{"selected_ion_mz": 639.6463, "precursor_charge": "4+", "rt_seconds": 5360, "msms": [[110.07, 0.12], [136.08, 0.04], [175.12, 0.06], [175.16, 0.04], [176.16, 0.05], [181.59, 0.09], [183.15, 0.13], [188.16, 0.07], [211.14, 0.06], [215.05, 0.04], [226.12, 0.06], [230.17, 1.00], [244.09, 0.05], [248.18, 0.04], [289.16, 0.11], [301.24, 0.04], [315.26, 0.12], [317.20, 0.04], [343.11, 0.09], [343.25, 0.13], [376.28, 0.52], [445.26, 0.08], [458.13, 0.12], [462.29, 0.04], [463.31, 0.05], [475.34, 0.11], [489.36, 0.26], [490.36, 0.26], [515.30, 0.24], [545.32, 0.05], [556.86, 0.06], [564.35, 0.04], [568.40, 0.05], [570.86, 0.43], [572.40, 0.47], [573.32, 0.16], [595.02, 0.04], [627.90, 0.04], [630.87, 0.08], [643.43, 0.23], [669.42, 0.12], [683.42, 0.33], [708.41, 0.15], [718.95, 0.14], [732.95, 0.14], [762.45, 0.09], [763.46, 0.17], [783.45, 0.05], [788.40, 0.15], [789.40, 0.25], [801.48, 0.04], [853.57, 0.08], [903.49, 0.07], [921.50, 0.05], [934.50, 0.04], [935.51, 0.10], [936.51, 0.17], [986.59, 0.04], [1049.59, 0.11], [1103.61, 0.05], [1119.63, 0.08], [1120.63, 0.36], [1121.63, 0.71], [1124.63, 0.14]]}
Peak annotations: 110.07: H immonium; 230.17: tag ion; 317.20: b1; 376.28: y1; 445.26: b2; 475.34: y2; 545.32: a3; 568.40: int(PLK[+229.1629]); 570.86: b6++; 572.40: y3; 573.32: b3; 643.43: y4; 683.42: b8++; 732.95: b9++; 783.45: b5; 801.48: b10++; 853.57: y6
Possible peptides:
1. [+229.1629]-SQQPLK[+229.1629]PQVHTPIAPVK[+229.1629] [confident, 99%]
Molecular formula: C109[13C]12H202N27[15N]3O29
Monoisotopic mass: 2554.5568 Da
Matched intensity: 42%
Bond coverage: 13 of 16
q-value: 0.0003
Species: Sus scrofa
Measured neutral mass: 2554.556 Da
Order not shown by the fragments: P4-L5, P7-Q8, P12-I13
Another precursor seems to contribute: [+229.1629]-LGDSADLK[+229.1629], 2+, precursor 638.88. Ions: 489.36: y2; 515.30: b3; 762.45: y5; 788.40: b6; 934.50: y7

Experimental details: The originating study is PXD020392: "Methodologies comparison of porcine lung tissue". Material from Sus scrofa domesticus was analysed. Experimental condition: material: lung tissue; tmt mix: control and hydrogen sulfide inhalation lung samples; fraction: fraction 4. Protease for the digest: trypsin. These are HCD spectra acquired on Orbitrap Fusion Lumos.